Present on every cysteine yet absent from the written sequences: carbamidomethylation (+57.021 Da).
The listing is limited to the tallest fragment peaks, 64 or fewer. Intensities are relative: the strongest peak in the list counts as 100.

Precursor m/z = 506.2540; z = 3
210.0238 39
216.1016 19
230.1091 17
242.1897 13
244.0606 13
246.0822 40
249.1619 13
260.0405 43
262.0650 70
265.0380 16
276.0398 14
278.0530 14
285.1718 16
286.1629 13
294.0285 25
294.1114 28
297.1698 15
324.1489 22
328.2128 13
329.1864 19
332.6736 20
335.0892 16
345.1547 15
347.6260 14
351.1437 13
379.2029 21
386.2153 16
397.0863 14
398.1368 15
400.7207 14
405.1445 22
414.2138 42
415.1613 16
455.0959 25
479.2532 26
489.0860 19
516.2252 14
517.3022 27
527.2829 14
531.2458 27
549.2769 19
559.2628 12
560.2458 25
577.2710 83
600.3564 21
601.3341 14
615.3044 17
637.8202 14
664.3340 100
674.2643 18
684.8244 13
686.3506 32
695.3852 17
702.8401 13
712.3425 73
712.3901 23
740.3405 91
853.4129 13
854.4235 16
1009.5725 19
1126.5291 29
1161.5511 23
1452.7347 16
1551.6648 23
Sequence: QREYYLM(ox)EQLK, 99%
Modified residues: oxidation on M7; Mass error: +0.7 ppm; Intensity explained: 37%; Bonds covered: 6 of 10; Stretches of unproven order: Q1-R2, E8-K11
Fragment assignments:
ion	m/z
y5	664.3340
b5	740.3405
b4	577.2710
a5	712.3425
b3	414.2138
y10-NH3++	686.3506
y4	517.3022
b4-NH3	560.2458
internal-M(ox)EQ	405.1445
y5++	332.6736
a3	386.2153
b2	285.1718
b6	853.4129
y2-H2O	242.1897
b4-H2O	559.2628

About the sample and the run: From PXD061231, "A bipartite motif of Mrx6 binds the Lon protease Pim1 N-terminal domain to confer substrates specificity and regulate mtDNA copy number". In terms of species, the sample is from Saccharomyces cerevisiae. The sample: material: mitochondria. Peptides were produced with trypsin as the protease. Mass spectrometer: impact II. Charge deconvolution was applied to those fragments whose charge was readable.